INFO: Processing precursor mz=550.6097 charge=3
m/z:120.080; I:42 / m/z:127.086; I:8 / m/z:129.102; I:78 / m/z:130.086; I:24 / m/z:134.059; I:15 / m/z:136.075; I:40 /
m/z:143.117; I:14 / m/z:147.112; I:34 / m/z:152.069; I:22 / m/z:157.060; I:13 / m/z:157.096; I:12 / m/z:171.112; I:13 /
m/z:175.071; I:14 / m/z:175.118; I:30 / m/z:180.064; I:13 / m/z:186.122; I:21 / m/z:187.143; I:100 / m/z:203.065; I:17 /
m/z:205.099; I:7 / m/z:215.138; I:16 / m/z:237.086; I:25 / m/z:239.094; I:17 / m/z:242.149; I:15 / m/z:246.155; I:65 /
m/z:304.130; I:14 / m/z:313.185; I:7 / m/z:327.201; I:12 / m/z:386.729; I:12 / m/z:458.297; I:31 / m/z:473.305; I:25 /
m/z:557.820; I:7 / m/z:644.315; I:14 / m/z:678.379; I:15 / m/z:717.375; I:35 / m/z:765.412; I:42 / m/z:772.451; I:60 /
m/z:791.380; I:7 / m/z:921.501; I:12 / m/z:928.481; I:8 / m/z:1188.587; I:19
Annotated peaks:
y1 +K 147.112
y4 +PTK 473.305
y7 +PTT 772.451
y7^2+ 386.729
b2 +SD 203.065
y1-H2O 129.102
y1-NH3 130.086
a2 175.071
Putative peptide: SDLQAMTMPTTPTKK
Confidence: strong, 90%
PTMs: none
Share of listed intensity explained: 27%
Source protein: Melanoma-associated antigen D1 (Maged2, Q9ER67)
Precursor neutral mass: 1648.807 Da

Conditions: The sample comes from Mus musculus. Protease used: trypsin. MS instrument: Q Exactive HF | fragmentation: HCD.